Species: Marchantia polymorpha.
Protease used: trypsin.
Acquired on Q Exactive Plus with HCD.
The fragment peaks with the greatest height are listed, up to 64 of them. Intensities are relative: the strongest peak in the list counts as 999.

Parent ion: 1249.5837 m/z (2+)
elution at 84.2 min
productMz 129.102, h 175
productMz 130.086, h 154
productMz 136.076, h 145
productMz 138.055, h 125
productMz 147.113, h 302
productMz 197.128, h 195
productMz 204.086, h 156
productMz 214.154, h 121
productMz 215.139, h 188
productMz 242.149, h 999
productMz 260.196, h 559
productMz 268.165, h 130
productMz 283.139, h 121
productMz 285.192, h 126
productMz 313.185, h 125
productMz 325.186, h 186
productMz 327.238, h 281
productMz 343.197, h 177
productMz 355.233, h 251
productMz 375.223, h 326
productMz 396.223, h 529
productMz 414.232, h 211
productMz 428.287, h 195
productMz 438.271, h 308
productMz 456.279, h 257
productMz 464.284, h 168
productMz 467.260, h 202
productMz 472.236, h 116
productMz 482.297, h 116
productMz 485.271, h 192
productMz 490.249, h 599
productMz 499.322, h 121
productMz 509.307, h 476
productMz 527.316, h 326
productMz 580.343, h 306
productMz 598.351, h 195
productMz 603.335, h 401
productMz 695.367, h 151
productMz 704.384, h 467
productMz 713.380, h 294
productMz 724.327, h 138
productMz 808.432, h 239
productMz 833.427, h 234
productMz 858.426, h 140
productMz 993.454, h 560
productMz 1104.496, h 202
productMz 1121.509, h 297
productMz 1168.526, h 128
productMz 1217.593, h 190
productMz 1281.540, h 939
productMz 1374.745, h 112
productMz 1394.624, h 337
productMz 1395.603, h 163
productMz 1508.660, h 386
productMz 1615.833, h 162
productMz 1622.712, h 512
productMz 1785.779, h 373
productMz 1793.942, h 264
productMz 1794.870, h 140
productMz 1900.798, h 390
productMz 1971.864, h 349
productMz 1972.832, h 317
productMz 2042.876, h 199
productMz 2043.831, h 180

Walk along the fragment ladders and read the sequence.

The precursor has m/z 1249.5837 and charge 2+, which gives a neutral mass of 2497.153 Da.

From the C-terminus, the y series, with water plus one proton (19.018) as its origin:
y1 147.113: +128.095 = K
y2 260.196: +113.083 = L/I
y3 375.223: +115.027 = D
y4 490.249: +115.026 = D
y5 603.335: +113.086 = L/I
y6 704.384: +101.049 = T
y7 833.427: +129.043 = E
y8 993.454: +160.027 = C(+57.02)
y9 1121.509: +128.055 = Q
y10 1281.540: +160.031 = C(+57.02)
y11 1394.624: +113.084 = L/I
y12 1508.660: +114.036 = N
y13 1622.712: +114.052 = N
y14 1785.779: +163.067 = Y
y15 1900.798: +115.019 = D
y17 2042.876: +142.078 = tentatively A + A
Remainder from the last y ion to MH+: 455.28 = residues not identified by this step

b series read N-terminus first; origin at a proton (1.007):
b? 242.149: +241.142 = tentatively L/I + Q, order unknown
b? 355.233: +113.084 = L/I
b? 456.279: +101.046 = T
b? 527.316: +71.037 = A
b? 598.351: +71.035 = A
b? 713.380: +115.029 = D

These steps get as far as (241.142 Da)LTAADYNNLC(cam)QC(cam)ETLDDLK, leaving the gaps open. Each L may be isoleucine.

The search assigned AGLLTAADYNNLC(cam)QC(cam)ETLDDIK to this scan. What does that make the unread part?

241.142 = AGL (calculated 241.143)
Total: 2497.146 Da calculated, 2497.153 Da from the precursor.

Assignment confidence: 0.99
Peaks accounted for: y1-18 at 129.102, y1-17 at 130.086, immonium Y at 136.076, y1 at 147.113, int(LT-18) at 197.128, a3 at 214.154, int(LT) at 215.139, b3 at 242.149, y2 at 260.196, a4 at 327.238, b4 at 355.233, y3 at 375.223, a5 at 428.287, b5-18 at 438.271, b5 at 456.279, y4-18 at 472.236, y4 at 490.249, a6 at 499.322, b6-18 at 509.307, b6 at 527.316, b7-18 at 580.343, b7 at 598.351, y5 at 603.335, b8-18 at 695.367, y6 at 704.384, b8 at 713.380, y7 at 833.427, b9-18 at 858.426, y8 at 993.454, y9-17 at 1104.496, y9 at 1121.509, y10 at 1281.540, y11 at 1394.624, y12 at 1508.660, y13 at 1622.712, y14 at 1785.779, y15 at 1900.798, y17 at 2042.876